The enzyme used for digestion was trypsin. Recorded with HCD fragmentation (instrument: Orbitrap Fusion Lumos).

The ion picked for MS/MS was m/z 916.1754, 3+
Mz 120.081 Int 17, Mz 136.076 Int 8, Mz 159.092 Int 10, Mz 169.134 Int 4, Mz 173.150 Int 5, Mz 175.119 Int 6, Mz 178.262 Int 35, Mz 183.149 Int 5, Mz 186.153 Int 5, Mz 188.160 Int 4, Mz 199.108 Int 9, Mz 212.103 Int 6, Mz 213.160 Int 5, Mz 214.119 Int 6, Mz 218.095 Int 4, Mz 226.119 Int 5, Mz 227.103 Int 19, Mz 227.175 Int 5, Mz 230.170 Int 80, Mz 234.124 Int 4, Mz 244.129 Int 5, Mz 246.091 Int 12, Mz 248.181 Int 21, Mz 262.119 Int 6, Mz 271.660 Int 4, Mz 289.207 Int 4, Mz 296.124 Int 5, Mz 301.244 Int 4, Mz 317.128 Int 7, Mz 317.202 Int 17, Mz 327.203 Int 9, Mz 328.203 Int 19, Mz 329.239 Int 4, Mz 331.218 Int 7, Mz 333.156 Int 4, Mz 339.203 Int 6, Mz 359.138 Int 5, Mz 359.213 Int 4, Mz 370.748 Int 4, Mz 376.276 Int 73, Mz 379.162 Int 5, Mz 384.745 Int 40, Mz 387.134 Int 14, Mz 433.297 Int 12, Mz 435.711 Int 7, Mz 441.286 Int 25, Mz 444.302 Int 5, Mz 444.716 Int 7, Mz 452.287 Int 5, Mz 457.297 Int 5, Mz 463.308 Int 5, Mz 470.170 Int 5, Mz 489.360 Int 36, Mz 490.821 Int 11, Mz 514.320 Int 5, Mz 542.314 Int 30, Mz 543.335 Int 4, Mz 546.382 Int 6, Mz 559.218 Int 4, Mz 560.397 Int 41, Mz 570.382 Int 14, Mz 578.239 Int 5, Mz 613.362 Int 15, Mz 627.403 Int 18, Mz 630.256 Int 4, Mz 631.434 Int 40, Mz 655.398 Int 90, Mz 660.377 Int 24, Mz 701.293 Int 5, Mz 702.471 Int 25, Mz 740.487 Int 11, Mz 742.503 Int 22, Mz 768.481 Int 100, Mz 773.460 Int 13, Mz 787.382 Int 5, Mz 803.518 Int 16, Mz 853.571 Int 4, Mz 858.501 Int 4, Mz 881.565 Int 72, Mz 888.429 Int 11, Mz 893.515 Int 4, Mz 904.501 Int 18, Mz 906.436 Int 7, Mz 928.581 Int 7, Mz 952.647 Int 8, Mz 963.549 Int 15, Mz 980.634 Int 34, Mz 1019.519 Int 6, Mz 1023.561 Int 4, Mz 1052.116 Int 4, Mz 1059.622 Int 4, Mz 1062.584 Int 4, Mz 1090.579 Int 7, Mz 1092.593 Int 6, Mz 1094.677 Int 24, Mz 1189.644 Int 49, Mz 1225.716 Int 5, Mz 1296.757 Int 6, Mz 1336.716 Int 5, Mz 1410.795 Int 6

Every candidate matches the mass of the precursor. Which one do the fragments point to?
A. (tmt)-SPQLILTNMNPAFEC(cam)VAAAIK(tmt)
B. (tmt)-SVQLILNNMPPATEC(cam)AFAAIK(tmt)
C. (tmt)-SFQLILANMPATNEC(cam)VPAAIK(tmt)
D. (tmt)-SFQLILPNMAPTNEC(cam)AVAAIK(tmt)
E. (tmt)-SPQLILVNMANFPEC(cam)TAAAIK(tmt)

(tmt)-SPQLILVNMANFPEC(cam)TAAAIK(tmt), listed as E.

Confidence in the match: confident
Identified fragments:
120.081  Imm-F
199.108  internal-PE-CO
213.160  internal-LV
214.119  internal-VN
218.095  internal-NM-CO
226.119  internal-PQ
227.103  internal-PE
227.175  internal-LI
230.170  intact tag
234.124  internal-NF-CO
244.129  internal-TAA
246.091  internal-NM
262.119  internal-NF
289.207  a1+
317.128  internal-NMA
317.202  b1+
327.203  internal-LVN
333.156  internal-ANF
339.203  internal-PQL
376.276  y1+
387.134  internal-PEC(cam)
452.287  internal-PQLI
489.360  y2+
514.320  a3+
542.314  b3+
559.218  internal-PEC(cam)TA
560.397  y3+
627.403  a4+
630.256  internal-PEC(cam)TAA
631.434  y4+
655.398  b4+
702.471  y5+
740.487  a5+
768.481  b5+
803.518  y6+
853.571  a6+
881.565  b6+
963.549  y7+
980.634  b7+
1092.593  y8+
1094.677  b8+
1189.644  y9+
1225.716  b9+
1296.757  b10+
1336.716  y10+
1410.795  b11+